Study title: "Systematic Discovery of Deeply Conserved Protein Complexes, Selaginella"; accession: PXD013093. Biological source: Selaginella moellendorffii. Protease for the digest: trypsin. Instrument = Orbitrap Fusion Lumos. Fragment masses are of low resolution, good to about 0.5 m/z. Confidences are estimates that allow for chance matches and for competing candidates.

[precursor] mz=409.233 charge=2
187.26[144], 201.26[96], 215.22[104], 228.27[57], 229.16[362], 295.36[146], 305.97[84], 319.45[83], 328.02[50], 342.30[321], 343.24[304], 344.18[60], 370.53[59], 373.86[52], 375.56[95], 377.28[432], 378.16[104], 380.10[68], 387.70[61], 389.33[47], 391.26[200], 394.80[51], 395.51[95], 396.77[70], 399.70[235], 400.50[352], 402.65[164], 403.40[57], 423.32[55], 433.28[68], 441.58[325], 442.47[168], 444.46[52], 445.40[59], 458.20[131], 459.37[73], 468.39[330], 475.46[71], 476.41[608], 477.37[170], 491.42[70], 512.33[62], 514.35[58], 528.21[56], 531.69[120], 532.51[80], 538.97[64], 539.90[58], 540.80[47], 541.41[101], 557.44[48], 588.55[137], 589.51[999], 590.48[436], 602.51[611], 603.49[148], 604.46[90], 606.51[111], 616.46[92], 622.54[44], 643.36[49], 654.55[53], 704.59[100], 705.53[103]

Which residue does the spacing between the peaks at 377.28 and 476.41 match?
The residue mass of valine (V) is 99.07, which matches the gap of 99.13.

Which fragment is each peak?
201.26 -> a2, 229.16 -> b2, 295.36 -> y5(2+), 342.30 -> b3, 377.28 -> y3, 378.16 -> y3 13C, 400.50 -> prec-18(2+), 423.32 -> b4-18, 476.41 -> y4, 477.37 -> y4 13C, 512.33 -> b5, 589.51 -> y5, 590.48 -> y5 13C, 643.36 -> b6, 704.59 -> y6

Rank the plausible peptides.
LDIVAMR
Probability correct: 99%

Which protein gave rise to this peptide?
AAA+ ATPase domain-containing protein (SELMODRAFT_185567, D8T5C2), residues 422 to 428; the same sequence is also encoded elsewhere (other genes: 1).

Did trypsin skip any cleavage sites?
No, none.

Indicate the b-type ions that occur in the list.
b2, b3, b5 and b6.

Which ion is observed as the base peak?
That's y5 at m/z 589.51, in other words the last 5 residues (IVAMR), charge 1+.